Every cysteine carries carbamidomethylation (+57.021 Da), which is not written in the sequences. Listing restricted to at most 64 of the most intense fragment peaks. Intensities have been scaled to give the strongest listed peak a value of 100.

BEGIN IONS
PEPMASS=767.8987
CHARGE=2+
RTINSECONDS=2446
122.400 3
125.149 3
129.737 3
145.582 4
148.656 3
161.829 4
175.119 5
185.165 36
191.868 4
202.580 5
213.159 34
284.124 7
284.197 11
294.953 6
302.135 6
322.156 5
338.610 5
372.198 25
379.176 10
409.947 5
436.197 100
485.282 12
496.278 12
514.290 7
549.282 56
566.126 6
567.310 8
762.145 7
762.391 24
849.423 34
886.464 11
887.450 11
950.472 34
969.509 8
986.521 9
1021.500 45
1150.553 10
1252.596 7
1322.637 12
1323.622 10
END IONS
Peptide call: IVATEATSNVLGGM(ox)R, probability 0.99
PTMs: oxidation on M14
Calculated mass: 1533.7821 Da
Error: +0.5 ppm
Intensity explained: 85%
From protein: Autophagy-related protein 2 homolog B (ATG2B, Q96BY7)
Location: 2044-2058
Precursor neutral mass: 1533.783 Da
Labelled peaks:
- 175.119: y1
- 185.165: a2
- 213.159: b2
- 284.124: int(ATE-H2O)
- 284.197: b3
- 302.135: int(ATE)
- 322.156: y2
- 372.198: y4-CH4SO
- 379.176: y3
- 436.197: y4
- 485.282: y5-CH4SO
- 496.278: b5-H2O
- 514.290: b5
- 549.282: y5
- 567.310: b6-H2O
- 762.391: y7
- 849.423: y8
- 887.450: b9
- 950.472: y9
- 986.521: b10
- 1021.500: y10
- 1150.553: y11
- 1322.637: y13

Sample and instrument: Biological source: Homo sapiens. MS2 fragmentation method: HCD.